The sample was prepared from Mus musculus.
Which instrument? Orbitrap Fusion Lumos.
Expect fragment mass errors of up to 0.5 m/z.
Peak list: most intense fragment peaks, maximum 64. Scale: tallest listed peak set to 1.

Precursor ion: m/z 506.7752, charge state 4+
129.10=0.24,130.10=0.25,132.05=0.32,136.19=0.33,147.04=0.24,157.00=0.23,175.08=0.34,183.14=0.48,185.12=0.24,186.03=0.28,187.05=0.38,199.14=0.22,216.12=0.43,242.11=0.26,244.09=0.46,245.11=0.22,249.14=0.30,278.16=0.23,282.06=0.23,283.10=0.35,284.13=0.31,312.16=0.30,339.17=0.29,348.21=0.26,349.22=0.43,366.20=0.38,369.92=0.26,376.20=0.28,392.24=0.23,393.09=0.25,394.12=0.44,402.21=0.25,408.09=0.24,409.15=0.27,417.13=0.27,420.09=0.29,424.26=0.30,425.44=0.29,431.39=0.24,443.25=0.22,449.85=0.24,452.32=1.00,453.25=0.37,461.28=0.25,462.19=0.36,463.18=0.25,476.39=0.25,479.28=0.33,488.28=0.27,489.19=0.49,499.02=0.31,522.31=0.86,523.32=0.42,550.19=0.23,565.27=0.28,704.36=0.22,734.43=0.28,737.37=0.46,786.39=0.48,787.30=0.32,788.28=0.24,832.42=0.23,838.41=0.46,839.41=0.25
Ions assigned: y1 +R = 175.08; y2 +H = 312.16; y4 +PL = 522.31; y6 +SQ = 737.37; y7 +T = 838.41; y8++ +L = 476.39; b4 = 550.19; b6 +PG = 704.36; b7 +Q = 832.42; b3-H3PO4 = 339.17; b4-H3PO4 = 452.32; b7-H3PO4 = 734.43; b8-H3PO4++ = 424.26; b10-H3PO4++ = 488.28; a1 = 129.10; a2 = 242.11; a3 = 409.15; y1-H2O or y2++ = 157.00; b3-NH3 or y7++ = 420.09; b4-H3PO4 isotope = 453.25; y7 isotope = 839.41
Match: RLS[Phospho]LPGQLGALTSQPLHR
Chance of being right: 0.99
Calculated mass: 2023.0728 Da
Precursor mass error: -0.5 ppm
Share of listed intensity explained: 36%
Bond coverage: 9 of 17
Source protein: Voltage-gated inwardly rectifying potassium channel KCNH2 (Kcnh2, O35219)
Precursor neutral mass: 2023.072 Da